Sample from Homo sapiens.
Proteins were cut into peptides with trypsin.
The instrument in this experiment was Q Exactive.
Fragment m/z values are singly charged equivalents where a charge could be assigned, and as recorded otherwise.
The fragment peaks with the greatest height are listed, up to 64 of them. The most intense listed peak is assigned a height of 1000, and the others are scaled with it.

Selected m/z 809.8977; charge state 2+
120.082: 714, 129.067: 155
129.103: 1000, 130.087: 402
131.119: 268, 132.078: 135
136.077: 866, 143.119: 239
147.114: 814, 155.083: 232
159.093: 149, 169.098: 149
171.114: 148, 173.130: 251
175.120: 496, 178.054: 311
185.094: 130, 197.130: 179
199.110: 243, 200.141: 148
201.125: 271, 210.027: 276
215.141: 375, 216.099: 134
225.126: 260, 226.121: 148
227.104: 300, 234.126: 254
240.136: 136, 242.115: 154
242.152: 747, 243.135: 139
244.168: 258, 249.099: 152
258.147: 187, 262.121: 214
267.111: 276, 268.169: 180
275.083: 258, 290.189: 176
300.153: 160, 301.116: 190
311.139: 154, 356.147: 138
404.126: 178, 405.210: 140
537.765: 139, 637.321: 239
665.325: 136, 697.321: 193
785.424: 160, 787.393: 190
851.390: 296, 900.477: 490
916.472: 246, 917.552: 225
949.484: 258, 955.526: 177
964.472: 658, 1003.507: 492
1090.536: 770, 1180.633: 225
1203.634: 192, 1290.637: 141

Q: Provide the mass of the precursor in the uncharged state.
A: A neutral mass of 1617.781 Da follows from (m/z − 1.00728) × 2.

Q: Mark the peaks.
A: y1 +R (175.120), y8 (916.472), y9 +S (1003.507), y10 +S (1090.536), y11 +L (1203.634), b2 +PG (155.083), b3 +S (242.115), y12-NH3++ (637.321), b4-H2O (311.139)

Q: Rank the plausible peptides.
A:
1. PGSSSLSSGPNSILC(+57.02)R, 99%

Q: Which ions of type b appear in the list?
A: b2 and b3.

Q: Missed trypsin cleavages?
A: No.

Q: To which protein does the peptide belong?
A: Pleckstrin homology domain-containing family A member 2 (PLEKHA2, Q9HB19), residues 318 to 333.

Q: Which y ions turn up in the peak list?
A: y1, y8, y9, y10 and y11.